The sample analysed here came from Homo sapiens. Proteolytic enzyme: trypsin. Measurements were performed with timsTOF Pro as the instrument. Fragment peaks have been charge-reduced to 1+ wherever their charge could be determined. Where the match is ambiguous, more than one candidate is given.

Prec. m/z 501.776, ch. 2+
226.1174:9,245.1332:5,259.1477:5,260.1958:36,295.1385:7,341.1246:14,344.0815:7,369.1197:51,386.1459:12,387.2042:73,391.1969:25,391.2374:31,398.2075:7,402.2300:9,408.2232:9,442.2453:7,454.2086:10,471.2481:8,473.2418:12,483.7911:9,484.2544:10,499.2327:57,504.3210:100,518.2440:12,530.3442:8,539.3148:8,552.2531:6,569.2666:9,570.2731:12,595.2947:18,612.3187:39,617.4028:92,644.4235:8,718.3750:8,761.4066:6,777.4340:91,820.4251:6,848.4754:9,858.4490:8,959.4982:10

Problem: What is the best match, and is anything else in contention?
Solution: [+26.0157]-QAC[+57.0215]ILMIK
Estimated confidence: 90%

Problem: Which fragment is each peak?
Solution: 226.1174 (b2), 245.1332 (LM internal), 260.1958 (y2), 369.1197 (b3-NH3), 386.1459 (b3), 387.2042 (C[+57.0215]IL internal), 391.2374 (y3), 499.2327 (b4), 504.3210 (y4), 518.2440 (C[+57.0215]ILM internal), 595.2947 (b5-NH3), 612.3187 (b5), 617.4028 (y5), 777.4340 (y6), 848.4754 (y7)

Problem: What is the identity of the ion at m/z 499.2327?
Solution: m/z 499.2327 is due to b4, that is, the first 4 residues (QACI), charge 1+.